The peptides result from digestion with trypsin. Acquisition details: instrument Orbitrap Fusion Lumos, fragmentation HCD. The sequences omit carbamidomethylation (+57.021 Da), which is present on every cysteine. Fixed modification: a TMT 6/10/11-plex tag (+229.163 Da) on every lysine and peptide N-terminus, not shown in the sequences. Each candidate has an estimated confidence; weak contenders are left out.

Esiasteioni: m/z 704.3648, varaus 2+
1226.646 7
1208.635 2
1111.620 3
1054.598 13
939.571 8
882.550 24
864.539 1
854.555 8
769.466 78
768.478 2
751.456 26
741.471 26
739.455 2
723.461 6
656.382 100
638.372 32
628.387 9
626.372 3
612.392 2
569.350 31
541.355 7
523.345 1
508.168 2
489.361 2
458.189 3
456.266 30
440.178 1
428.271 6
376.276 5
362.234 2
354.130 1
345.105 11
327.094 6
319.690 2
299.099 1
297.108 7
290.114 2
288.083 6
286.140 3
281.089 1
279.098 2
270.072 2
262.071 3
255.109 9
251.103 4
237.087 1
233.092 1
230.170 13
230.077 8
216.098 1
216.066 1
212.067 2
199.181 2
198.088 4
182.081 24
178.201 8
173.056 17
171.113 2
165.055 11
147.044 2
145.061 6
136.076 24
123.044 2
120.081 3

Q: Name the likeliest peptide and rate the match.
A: PELSLLGDGDY 99%

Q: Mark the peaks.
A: immonium Y at 136.076 | GD-CO internal at 145.061 | LG internal at 171.113 | GD internal at 173.056 | y1+ at 182.081 | GDG internal at 230.077 | whole tag at 230.170 | y2-H2O+ at 279.098 | LGD internal at 286.140 | DGD internal at 288.083 | y2+ at 297.108 | GDGD internal at 345.105 | y3+ at 354.130 | a2+ at 428.271 | b2+ at 456.266 | y5-H2O+ at 508.168 | a3+ at 541.355 | b3+ at 569.350 | a4+ at 628.387 | b4-H2O+ at 638.372 | b4+ at 656.382 | a5+ at 741.471 | b5-H2O+ at 751.456 | b5+ at 769.466 | a6+ at 854.555 | b6-H2O+ at 864.539 | b6+ at 882.550 | b7+ at 939.571 | b8+ at 1054.598 | b9+ at 1111.620 | b10-H2O+ at 1208.635 | b10+ at 1226.646

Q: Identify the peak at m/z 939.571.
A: m/z 939.571 is identified as b7+, representing the first 7 residues (PELSLLG), charge 1+.

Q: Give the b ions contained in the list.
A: b2, b3, b4, b5, b6, b7, b8, b9 and b10.

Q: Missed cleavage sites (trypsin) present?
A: Missed sites: 0.